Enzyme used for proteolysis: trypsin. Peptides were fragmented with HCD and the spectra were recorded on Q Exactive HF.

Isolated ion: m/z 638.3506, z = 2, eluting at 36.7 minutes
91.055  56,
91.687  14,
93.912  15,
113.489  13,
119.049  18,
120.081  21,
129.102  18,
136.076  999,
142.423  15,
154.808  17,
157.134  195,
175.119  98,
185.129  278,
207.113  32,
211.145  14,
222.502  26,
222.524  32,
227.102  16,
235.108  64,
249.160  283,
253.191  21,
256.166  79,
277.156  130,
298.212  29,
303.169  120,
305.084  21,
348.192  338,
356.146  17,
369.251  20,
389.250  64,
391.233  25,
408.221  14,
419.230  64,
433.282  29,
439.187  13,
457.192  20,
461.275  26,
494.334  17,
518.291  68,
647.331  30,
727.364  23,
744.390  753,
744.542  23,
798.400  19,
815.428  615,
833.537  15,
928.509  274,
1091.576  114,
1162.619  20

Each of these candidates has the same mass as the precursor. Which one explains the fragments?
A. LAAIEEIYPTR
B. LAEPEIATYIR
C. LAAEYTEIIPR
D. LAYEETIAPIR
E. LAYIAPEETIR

Answer: E, LAYIAPEETIR. A count of matched b and y ions gives 6 for A, 4 for B, 5 for C, 6 for D and 13 for E.

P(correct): 0.99
Marked peaks:
136.076 → Imm-Y
157.134 → a2
175.119 → y1
185.129 → b2
207.113 → internal AY-CO
227.102 → internal PE
235.108 → internal AY
249.160 → internal YI-CO
277.156 → internal YI
348.192 → b3
356.146 → internal PEE
389.250 → y3
408.221 → y7^2
419.230 → internal AYIA
433.282 → a4
457.192 → internal PEET
461.275 → b4
518.291 → y4
647.331 → y5
727.364 → y6-NH3
744.390 → y6
798.400 → y7-NH3
815.428 → y7
928.509 → y8
1091.576 → y9
1162.619 → y10